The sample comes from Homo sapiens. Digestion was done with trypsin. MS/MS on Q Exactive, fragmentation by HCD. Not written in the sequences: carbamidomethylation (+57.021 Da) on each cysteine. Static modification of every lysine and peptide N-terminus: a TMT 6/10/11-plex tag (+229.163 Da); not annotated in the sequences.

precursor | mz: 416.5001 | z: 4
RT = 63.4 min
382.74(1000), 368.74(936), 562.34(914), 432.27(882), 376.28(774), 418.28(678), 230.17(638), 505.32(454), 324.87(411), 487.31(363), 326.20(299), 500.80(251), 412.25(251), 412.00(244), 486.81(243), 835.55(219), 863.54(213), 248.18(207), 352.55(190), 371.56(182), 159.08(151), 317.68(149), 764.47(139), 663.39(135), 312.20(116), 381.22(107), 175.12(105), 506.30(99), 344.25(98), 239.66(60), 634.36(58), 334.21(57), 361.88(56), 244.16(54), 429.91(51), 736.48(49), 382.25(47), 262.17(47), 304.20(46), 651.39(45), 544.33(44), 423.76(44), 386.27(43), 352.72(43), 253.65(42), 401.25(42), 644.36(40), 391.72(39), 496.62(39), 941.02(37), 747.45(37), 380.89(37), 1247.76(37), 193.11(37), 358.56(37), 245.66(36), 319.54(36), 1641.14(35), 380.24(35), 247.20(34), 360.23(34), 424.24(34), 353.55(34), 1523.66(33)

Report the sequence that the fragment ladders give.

Charge 4+ and m/z 416.5001 put the neutral mass of the precursor at 1661.971 Da.

y ions in order from the C-terminus, measured from water plus a proton (19.018):
y1 376.28: +357.26 = K(+229.16)
y2 505.32: +129.04 = E
y3 562.34: +57.02 = G
y4 663.39: +101.05 = T
MH+ exceeds the last y ion by 999.59, corresponding to a gap, left open

b series, read from the N-terminus, beginning at a proton (1.007):
b1 386.27: +385.26 = R with the terminal +229.16
b3 651.39: +265.12 = possibly H + Q
b4 764.47: +113.08 = L/I
b5 863.54: +99.07 = V

The complement of y 663.39 lies 137.06 from b 863.54: H

Sequence with mass gaps: R[265.12 Da]LVHTGEK. L = Leu or Ile.

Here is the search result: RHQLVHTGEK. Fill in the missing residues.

Gap 265.12 -> HQ (265.117)
The peptide's calculated mass is 1661.973 Da.

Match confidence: high
Peak labels: {"159.08": "int(TG)", "230.17": "tag ion", "244.16": "y2-18^2+", "253.65": "b2-17^2+", "262.17": "b2^2+", "317.68": "b3-17^2+", "326.20": "b3^2+", "334.21": "b6^3+", "376.28": "y1", "380.89": "y8^3+", "382.74": "b4^2+", "386.27": "b1", "391.72": "y5-18^2+", "412.00": "p-18^4+", "412.25": "p-17^4+", "423.76": "b5-17^2+", "429.91": "b9^3+", "432.27": "b5^2+", "487.31": "y2-18", "500.80": "b6^2+", "505.32": "y2", "506.30": "b2-17", "544.33": "y3-18", "562.34": "y3", "634.36": "b3-17", "644.36": "b9^2+", "651.39": "b3", "663.39": "y4", "736.48": "a4", "747.45": "b4-17", "764.47": "b4", "835.55": "a5", "863.54": "b5"}